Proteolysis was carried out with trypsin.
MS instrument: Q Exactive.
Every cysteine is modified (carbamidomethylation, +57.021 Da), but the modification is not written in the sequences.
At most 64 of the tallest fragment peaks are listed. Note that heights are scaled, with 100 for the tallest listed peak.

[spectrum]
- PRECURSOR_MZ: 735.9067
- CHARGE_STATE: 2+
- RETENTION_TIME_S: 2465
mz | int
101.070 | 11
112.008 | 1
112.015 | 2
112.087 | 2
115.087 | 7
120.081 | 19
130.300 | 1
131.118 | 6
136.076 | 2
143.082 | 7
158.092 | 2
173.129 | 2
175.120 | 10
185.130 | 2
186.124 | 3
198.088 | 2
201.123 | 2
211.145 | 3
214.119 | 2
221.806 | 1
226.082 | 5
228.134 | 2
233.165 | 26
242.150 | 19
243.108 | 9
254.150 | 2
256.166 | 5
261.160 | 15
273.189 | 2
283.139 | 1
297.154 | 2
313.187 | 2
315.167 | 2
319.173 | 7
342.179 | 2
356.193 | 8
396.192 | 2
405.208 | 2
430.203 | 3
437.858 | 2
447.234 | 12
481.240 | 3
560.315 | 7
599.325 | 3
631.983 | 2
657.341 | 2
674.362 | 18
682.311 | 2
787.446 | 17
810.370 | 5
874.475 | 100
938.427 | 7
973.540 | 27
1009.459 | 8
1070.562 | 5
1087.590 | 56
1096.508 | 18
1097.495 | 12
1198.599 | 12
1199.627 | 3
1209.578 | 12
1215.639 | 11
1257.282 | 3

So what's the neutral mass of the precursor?
1469.799 Da, i.e. (m/z − 1.00728) × 2.

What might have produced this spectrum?
AALQNVSLNIQSGR [confident, 99%]

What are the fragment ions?
immonium Q = 101.07; immonium R-NH3 = 112.09; a2 = 115.09; b2 = 143.08; y1-NH3 = 158.09; int. SL-CO = 173.13; y1 = 175.12; int. AL = 185.13; int. NV-CO = 186.12; int. SL = 201.12; int. NV = 214.12; int. LN = 228.13; int. LQ = 242.15; int. QN = 243.11; b3 = 256.17; int. SLN-H2O = 297.15; int. ALQ = 313.19; int. SLN = 315.17; y3 = 319.17; int. QNV = 342.18; int. LQN = 356.19; y4-NH3 = 430.20; y4 = 447.23; b5-NH3 = 481.24; y5 = 560.32; y11-H2O^2+ = 599.33; y6-NH3 = 657.34; y6 = 674.36; y7 = 787.45; y8 = 874.48; y9 = 973.54; y10-NH3 = 1070.56; y10 = 1087.59; y11-NH3 = 1198.60; y11 = 1215.64
Likely interfering peptide: LFLSAQQNYTER, charge 2, m/z 735.37; its peaks: b2 = 261.16; y3 = 405.21; y6 = 810.37; y7 = 938.43; y9 = 1096.51